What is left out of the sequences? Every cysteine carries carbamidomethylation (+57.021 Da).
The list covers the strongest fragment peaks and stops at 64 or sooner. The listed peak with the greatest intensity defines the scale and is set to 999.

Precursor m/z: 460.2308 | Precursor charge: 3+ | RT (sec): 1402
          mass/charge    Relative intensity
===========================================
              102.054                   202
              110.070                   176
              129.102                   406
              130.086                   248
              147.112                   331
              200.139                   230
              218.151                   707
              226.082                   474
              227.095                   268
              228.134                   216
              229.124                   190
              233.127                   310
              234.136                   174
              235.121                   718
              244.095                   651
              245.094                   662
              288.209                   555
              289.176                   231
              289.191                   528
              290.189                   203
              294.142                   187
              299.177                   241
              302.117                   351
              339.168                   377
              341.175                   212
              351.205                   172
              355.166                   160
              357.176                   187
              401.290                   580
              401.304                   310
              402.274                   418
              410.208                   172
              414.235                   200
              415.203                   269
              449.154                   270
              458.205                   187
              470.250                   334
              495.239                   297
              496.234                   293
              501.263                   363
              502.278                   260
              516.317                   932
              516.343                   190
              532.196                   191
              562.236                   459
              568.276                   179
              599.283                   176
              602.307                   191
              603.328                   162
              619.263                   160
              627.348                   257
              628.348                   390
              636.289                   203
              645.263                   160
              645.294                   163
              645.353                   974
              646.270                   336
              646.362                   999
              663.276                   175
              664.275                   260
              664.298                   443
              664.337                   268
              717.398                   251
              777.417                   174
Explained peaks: 147.11 is y1 +K; 218.15 is y2 +A; 289.19 is y3 +A; 402.27 is y4 +L; 516.32 is y5 +N; 645.35 is y6 +E; 341.18 is y10+++; 415.20 is b4; 562.24 is b5 +M[+15.9949]; 663.28 is b6 +T; 129.10 is y1-H2O; 130.09 is y1-NH3; 200.14 is y2-H2O; 627.35 is y6-H2O; 351.21 is b4-CH4SO; 645.26 is b6-H2O; 302.12 is int PM[+15.9949]G; 339.17 is int ENL-H2O; 357.18 is int ENL; 449.15 is int PM[+15.9949]GM[+15.9949]; 102.05 is immonium E
Possible identities:
- LPM[+15.9949]GM[+15.9949]TAENLAAK, probability 0.90
Formula: C57H99N15O20S2
Monoisotopic mass: 1377.6632 Da
Precursor mass error: +5.3 ppm
Share of listed intensity explained: 37%
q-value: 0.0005
Stretches of unproven order: L1-M3

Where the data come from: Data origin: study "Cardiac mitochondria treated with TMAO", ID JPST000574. The sample was prepared from Mus musculus. Sample conditions: run type: fraction series; material: cardiac mitochondria; extract: SDS-PAGE in-gel tryptic digest. The proteins underwent trypsin digestion. Which instrument? TripleTOF 5600.